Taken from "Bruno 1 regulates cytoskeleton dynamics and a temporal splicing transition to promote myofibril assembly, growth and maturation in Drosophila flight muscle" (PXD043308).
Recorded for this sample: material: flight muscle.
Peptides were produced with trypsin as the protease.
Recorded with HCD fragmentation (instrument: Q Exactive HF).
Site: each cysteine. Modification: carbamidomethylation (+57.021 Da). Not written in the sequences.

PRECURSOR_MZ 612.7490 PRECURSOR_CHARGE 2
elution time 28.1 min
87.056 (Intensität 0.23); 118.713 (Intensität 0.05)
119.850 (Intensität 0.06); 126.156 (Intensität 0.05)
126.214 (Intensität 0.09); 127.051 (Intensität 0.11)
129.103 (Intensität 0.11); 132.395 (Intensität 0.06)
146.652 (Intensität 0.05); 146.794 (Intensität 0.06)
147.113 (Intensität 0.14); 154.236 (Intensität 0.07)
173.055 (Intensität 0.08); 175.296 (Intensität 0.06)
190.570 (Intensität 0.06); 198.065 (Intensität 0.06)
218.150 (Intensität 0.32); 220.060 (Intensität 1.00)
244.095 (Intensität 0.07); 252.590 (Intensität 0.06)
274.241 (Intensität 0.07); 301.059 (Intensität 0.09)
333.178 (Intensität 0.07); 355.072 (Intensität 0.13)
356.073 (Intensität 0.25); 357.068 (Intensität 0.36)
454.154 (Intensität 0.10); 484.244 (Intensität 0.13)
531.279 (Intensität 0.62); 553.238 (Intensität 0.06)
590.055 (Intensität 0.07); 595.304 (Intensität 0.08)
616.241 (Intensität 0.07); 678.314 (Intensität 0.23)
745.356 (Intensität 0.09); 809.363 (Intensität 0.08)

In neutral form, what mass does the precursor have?
Subtract 1.00728 from the m/z and multiply the result by 2: 1223.483 Da.

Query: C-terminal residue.
Lysine, written K.

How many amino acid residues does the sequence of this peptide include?
11 residues long.

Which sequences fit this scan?
GDNEMM(ox)PTDAK
Reliability: high, 95%
Also possible: none in contention

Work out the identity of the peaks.
immonium N 87.056, y1-18 129.103, y1 147.113, b2 173.055, y2 218.150, y3 333.178, y5 531.279, y6 678.314, y7-64 745.356, y7 809.363

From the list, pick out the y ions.
y1, y2, y3, y5, y6 and y7.

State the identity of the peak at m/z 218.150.
The peak at m/z 218.150 is the ion y2, which here means the last 2 residues (AK), charge 1+.